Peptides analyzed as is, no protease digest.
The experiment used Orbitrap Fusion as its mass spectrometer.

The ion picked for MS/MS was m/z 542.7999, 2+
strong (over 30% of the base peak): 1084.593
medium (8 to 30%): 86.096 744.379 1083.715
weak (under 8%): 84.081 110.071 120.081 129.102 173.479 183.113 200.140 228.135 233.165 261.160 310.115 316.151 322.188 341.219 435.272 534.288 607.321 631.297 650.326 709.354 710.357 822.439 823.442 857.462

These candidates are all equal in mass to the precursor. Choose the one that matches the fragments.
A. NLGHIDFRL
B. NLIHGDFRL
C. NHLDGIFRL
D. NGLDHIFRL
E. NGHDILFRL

Answer: B
Matched b and y ions stand at 4 for A, 7 for B, 2 for C, 2 for D and 2 for E.

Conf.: 0.99
Annotation: 1084.593 is prec, 744.379 is y6, 86.096 is imm(L/I), 857.462 is y7, 435.272 is y3, 200.140 is a2, 607.321 is y5, 120.081 is imm(F), 110.071 is imm(H), 228.135 is b2, 534.288 is prec-NH3++, 341.219 is b3, 650.326 is b6, 310.115 is int HGD